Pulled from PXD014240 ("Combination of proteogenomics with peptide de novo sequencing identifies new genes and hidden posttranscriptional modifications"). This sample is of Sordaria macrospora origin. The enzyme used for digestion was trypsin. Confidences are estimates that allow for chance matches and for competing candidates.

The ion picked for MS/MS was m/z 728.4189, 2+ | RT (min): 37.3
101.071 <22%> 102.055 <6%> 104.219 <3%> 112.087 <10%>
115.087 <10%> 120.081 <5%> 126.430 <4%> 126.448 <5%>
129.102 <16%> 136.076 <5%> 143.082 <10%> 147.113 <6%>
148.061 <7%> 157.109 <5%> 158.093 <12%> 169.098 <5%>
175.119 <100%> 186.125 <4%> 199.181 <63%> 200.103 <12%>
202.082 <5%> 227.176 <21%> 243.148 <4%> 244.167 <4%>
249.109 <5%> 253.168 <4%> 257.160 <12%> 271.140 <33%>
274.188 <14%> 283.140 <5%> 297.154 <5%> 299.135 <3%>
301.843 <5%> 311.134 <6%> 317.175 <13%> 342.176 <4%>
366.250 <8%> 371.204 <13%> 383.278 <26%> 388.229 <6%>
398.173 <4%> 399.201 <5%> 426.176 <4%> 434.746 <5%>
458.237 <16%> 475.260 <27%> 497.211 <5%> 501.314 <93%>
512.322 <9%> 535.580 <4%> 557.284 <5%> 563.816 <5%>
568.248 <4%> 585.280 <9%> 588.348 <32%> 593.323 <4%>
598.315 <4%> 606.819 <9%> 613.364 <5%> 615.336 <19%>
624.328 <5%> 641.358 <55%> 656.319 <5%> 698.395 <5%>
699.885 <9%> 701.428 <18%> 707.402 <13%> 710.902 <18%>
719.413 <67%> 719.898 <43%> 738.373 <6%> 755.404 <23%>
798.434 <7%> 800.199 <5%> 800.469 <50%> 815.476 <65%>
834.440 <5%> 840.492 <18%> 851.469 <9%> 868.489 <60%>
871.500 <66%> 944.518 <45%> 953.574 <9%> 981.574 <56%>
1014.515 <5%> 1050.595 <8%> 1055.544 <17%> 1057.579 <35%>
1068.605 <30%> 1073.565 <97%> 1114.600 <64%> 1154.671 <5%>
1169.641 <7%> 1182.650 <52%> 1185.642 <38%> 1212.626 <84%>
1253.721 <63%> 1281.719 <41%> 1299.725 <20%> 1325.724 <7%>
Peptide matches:
1. IIREENLLSNVR (0.99)
Mods: none
Calculated monoisotopic mass: 1454.8205 Da
Bond coverage: 10 of 11
Source protein: Aminotransferase (SMACR_01849, A0A8S9A0N3)
Position in protein: 341-352
Observed mass: 1454.823 Da
Order not fixed by the main ion series: none
Peaks accounted for: 175.119 (y1+), 1073.565 (y9+), 1212.626 (y10-NH3+), 719.413 (prec-H2O++), 815.476 (y7+), 1253.721 (a11+), 199.181 (a2+), 868.489 (b7+), 981.574 (b8+), 641.358 (b5+), 1182.650 (b10+), 944.518 (y8+), 719.898 (prec-NH3++), 1281.719 (b11+), 588.348 (y5+), 1068.605 (b9+), 475.260 (y4+), 383.278 (b3+), 755.404 (b6+), 227.176 (b2+), 615.336 (y10++), 701.428 (y6+), 840.492 (a7+), 1055.544 (y9-H2O+), 458.237 (y4-NH3+), 274.188 (y2+), 371.204 (y3-NH3+), 257.160 (y2-NH3+), 158.093 (y1-NH3+), 112.087 (immonium R-NH3), 851.469 (b7-NH3+), 512.322 (b4+), 953.574 (a8+), 606.819 (y10-NH3++), 366.250 (b3-NH3+), 1050.595 (b9-H2O+), 1325.724 (y11-NH3+), 738.373 (b6-NH3+), 388.229 (y3+), 102.055 (immonium E), 157.109 (y1-H2O+), 624.328 (b5-NH3+), 613.364 (a5+), 202.082 (internal SN), 434.746 (b7++)
Looks chimeric with: AAQAGWAALDPTKR/2 at m/z 728.39, with 143.082 (b2+), 271.140 (b3+), 342.176 (b4+), 399.201 (b5+), 501.314 (y4+), 585.280 (b6+), 656.319 (b7+), 800.469 (y7+), 871.500 (y8+), 1057.579 (y9+), 1114.600 (y10+), 1185.642 (y11+)